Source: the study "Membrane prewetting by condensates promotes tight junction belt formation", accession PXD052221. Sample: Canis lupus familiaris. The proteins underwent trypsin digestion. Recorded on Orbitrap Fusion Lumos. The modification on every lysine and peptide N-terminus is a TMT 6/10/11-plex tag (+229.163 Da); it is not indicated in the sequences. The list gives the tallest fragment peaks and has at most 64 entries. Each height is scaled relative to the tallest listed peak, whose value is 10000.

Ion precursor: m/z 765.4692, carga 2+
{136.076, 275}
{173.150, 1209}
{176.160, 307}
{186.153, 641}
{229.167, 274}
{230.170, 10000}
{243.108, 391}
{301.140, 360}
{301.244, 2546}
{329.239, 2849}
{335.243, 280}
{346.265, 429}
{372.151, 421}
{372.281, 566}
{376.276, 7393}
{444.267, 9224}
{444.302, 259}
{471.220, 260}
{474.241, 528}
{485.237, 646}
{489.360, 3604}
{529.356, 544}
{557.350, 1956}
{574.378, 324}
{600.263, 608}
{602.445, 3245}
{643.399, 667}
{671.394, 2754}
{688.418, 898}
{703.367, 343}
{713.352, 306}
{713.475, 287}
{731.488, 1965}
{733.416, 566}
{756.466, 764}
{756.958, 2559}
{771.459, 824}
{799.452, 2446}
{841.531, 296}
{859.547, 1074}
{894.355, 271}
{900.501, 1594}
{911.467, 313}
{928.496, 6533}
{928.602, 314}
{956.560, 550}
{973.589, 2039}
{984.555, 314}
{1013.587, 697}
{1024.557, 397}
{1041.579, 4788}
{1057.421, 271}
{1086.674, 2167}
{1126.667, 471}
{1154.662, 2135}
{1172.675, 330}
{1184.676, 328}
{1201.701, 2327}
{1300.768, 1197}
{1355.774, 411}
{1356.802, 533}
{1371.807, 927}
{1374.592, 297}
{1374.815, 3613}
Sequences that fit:
1. VDLNQELIK (confident)
Cleavages seen: 8 of 8
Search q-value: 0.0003
Residues whose order the peaks leave open: none
What each peak is: 230.170 [intact tag]; 243.108 [NQ internal]; 301.244 [a1]; 329.239 [b1]; 372.151 [NQE internal]; 376.276 [y1]; 444.267 [b2]; 471.220 [DLNQ internal]; 485.237 [LNQE internal]; 489.360 [y2]; 529.356 [a3]; 557.350 [b3]; 602.445 [y3]; 643.399 [a4]; 671.394 [b4]; 713.475 [y4-H2O]; 731.488 [y4]; 756.466 [prec-H2O(2+)]; 756.958 [prec-NH3(2+)]; 771.459 [a5]; 799.452 [b5]; 841.531 [y5-H2O]; 859.547 [y5]; 900.501 [a6]; 911.467 [b6-NH3]; 928.496 [b6]; 956.560 [y6-NH3]; 973.589 [y6]; 1013.587 [a7]; 1024.557 [b7-NH3]; 1041.579 [b7]; 1086.674 [y7]; 1126.667 [a8]; 1154.662 [b8]; 1184.676 [y8-NH3]; 1201.701 [y8]